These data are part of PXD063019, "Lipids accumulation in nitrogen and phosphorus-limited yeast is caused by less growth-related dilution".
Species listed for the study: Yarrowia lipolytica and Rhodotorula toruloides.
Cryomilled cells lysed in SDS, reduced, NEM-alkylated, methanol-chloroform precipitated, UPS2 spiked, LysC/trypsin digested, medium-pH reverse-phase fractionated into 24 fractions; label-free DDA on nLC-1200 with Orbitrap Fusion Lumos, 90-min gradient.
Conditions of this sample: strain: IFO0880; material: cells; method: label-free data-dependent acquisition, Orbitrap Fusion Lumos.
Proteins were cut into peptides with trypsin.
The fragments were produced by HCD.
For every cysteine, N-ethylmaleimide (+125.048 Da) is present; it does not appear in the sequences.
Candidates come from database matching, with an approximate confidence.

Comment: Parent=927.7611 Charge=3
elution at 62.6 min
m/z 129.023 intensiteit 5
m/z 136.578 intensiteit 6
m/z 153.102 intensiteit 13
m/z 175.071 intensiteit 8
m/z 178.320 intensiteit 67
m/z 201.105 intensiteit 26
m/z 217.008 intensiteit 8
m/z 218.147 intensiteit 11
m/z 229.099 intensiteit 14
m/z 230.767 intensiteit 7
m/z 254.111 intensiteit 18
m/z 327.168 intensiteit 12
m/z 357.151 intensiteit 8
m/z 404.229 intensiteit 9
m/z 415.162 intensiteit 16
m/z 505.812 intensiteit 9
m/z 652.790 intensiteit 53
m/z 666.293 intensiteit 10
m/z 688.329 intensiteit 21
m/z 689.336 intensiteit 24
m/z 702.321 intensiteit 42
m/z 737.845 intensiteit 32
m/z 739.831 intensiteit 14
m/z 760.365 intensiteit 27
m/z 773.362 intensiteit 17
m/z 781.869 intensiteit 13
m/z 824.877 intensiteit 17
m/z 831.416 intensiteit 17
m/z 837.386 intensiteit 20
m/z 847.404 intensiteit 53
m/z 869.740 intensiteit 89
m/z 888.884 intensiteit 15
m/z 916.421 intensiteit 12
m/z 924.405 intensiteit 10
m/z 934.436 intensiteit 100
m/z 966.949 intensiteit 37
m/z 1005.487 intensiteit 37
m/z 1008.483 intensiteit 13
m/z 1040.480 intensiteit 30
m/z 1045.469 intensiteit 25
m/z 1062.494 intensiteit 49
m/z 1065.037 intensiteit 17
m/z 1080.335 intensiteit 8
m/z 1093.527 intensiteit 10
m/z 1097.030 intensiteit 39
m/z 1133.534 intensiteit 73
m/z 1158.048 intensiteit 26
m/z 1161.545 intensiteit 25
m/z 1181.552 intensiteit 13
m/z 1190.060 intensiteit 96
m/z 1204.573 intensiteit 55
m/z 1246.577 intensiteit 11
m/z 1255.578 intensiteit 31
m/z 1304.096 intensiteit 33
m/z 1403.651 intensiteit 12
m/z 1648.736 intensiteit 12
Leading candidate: SSPMGELFRPDNM[+15.9949]VAAQSSAGNNWAK 99%
PTMs: oxidation on M13 | Error: -1.1 ppm | Intensity explained: 74% | Bonds covered: 18 of 25 | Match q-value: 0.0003 | Observed mass: 2780.261 Da
Fragment annotation: 175.071 b2, 201.105 int PM-CO, 218.147 y2, 229.099 int PM, 254.111 b3-H2O, 357.151 int AGNN, 404.229 y3, 415.162 int PMGE, 689.336 y6, 702.321 b7, 739.831 b13^2, 760.365 y7, 824.877 b15^2, 837.386 y23^3, 847.404 y8, 869.740 y24^3, 916.421 y9-H2O, 934.436 y9, 966.949 y18^2, 1005.487 b9, 1008.483 y19-CH4SO^2, 1040.480 y19^2, 1045.469 y10-NH3, 1062.494 y10, 1097.030 y20^2, 1133.534 y11, 1161.545 y21^2, 1181.552 y22-NH3^2, 1190.060 y22^2, 1204.573 y12, 1246.577 y23-H2O^2, 1255.578 y23^2, 1304.096 y24^2, 1648.736 b15